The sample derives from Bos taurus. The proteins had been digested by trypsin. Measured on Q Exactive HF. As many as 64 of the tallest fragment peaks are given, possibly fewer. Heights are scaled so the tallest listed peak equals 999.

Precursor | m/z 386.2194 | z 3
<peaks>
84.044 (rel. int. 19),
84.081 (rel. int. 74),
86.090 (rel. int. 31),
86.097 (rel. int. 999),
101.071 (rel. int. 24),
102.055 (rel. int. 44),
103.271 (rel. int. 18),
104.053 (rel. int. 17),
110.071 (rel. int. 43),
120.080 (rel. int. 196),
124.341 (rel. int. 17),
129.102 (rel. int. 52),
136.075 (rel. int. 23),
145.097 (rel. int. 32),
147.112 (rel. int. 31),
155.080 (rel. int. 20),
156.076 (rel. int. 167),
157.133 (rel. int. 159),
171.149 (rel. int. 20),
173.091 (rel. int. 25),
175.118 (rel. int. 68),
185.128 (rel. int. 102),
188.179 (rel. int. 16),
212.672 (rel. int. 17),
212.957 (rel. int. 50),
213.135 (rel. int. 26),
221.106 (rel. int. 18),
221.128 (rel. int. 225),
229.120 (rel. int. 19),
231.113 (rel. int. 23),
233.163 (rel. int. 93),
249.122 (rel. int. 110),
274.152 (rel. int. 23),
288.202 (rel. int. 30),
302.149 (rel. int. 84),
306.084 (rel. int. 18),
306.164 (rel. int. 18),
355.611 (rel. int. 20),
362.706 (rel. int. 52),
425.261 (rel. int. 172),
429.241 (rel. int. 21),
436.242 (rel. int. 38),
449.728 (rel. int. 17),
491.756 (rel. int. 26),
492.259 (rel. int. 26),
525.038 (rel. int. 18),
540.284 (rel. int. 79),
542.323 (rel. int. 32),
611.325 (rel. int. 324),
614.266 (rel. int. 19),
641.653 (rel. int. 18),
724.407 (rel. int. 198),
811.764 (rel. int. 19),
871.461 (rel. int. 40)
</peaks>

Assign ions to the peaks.
y1: 175.118
y2: 288.202
y3: 425.261
y3²⁺: 213.135
y4: 540.284
y5: 611.325
y5²⁺: 306.164
y6: 724.407
y6²⁺: 362.706
y7²⁺: 436.242
b2: 185.128
a2: 157.133
int(AT-CO): 145.097
int(AT-H2O): 155.080
int(AT): 173.091
int(TF-CO): 221.128
int(TF-H2O): 231.113
int(TF): 249.122
immonium L/I: 86.097
immonium H: 110.071
immonium F: 120.080

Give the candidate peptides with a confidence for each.
IATFIADHIR (confidence 0.99)

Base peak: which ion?
The signal at m/z 86.097 corresponds to immonium L/I, namely the immonium ion of leucine or isoleucine.

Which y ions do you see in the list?
y1, y2, y3, y4, y5, y6 and y7.

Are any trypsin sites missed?
It has none.

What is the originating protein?
S-formylglutathione hydrolase (ESD, Q08E20), residues 265 to 274.